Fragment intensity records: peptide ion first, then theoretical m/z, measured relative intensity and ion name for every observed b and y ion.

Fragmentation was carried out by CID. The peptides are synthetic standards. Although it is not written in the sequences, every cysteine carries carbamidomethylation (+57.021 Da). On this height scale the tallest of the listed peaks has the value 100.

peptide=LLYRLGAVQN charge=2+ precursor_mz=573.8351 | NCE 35
227.175 24 b2
261.119 30 y2
360.188 18 y3
390.239 2 b3
431.225 15 y4
443.779 10 b8++
460.751 15 y8++
488.246 14 y5
507.808 100 b9++
517.293 8 y9++
546.340 29 b4
601.330 19 y6
659.424 24 b5
716.445 25 b6
757.432 7 y7
787.482 40 b7
886.551 93 b8
920.495 44 y8
1014.609 36 b9
1033.579 1 y9

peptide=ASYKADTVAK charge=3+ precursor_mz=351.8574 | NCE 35
159.076 7 b2
317.218 2 y3
418.266 2 y4
448.248 100 y8++
491.764 36 y9++

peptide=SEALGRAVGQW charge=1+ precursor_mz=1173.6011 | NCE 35
401.203 1 b4
560.283 1 y5
614.326 18 b6
685.363 4 b7
716.384 3 y6
773.405 5 y7
784.431 5 b8
841.453 9 b9
886.489 4 y8
957.526 100 y9
969.511 25 b10
1086.569 2 y10

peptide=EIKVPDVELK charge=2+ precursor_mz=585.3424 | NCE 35
243.134 2 b2
260.197 14 y2
341.692 1 b6++
371.229 5 b3
389.239 1 y3
455.748 1 b8++
464.279 22 y8++
470.297 14 b4
488.308 23 y4
520.821 33 y9++
567.350 5 b5
603.335 2 y5
682.377 8 b6
700.388 100 y6
781.445 3 b7
799.456 22 y7
910.488 5 b8
927.551 7 y8
1023.572 2 b9

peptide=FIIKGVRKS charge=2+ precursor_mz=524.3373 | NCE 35
234.145 5 y2
245.161 3 y4++
261.160 38 b2
329.718 6 b6++
337.719 6 y6++
374.244 9 b3
390.246 5 y3
394.261 41 y7++
407.769 4 b7++
450.803 2 y8++
471.816 100 b8++
489.314 10 y4
502.339 16 b4
546.336 74 y5
559.360 2 b5
658.429 3 b6
674.431 49 y6
787.515 35 y7
814.530 5 b7
942.625 2 b8

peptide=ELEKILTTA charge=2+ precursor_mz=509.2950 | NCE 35
191.103 12 y2
243.134 4 b2
292.150 34 y3
363.723 1 b6++
388.232 2 y7++
405.234 12 y4
414.247 15 b7++
444.774 2 y8++
464.771 41 b8++
500.271 100 b4
518.318 3 y5
613.356 2 b5
646.413 8 y6
726.440 10 b6
775.456 6 y7
827.487 6 b7
928.535 2 b8

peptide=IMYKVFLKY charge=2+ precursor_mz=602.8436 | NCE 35
182.081 11 y1
245.132 27 b2
310.176 20 y2
335.202 1 y5++
391.717 2 b6++
408.195 9 b3
423.260 11 y3
480.781 49 y7++
512.307 47 b8++
536.290 8 b4
546.302 50 y8++
570.329 40 y4
635.359 16 b5
669.397 22 y5
782.427 24 b6
797.492 18 y6
895.511 100 b7
960.555 91 y7
1023.606 25 b8
1091.596 7 y8

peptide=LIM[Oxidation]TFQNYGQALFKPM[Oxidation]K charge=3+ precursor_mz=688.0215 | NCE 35
227.175 4 b2
374.211 4 b3
390.228 1 y6++
391.201 2 y3
518.286 2 y9++
519.296 2 y4
599.818 2 y10++
622.327 3 b5
656.840 6 y11++
666.364 8 y5
720.869 19 y12++
779.448 4 y6
794.403 12 y13++
836.432 2 b14++
844.927 38 y14++
850.486 2 y7
864.428 3 b7
918.445 100 y15++
974.987 2 y16++

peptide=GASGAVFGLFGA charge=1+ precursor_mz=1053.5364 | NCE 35
443.225 4 b6
464.250 2 y5
590.293 12 b7
611.319 28 y6
647.315 7 b8
710.387 11 y7
760.399 46 b9
781.424 2 y8
838.446 2 y9
907.467 100 b10
925.478 5 y10
964.489 56 b11

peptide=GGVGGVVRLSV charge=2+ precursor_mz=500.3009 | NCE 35
205.118 11 y2
214.119 6 b3
271.140 8 b4
318.202 7 y3
328.162 6 b5
341.703 2 b8++
365.235 4 y7++
393.745 6 y8++
398.245 6 b9++
427.230 60 b6
441.761 100 b10++
443.279 19 y9++
471.790 13 y10++
474.303 36 y4
526.298 15 b7
573.372 76 y5
672.440 15 y6
682.399 20 b8
729.462 27 y7
786.483 39 y8
795.484 30 b9
882.516 12 b10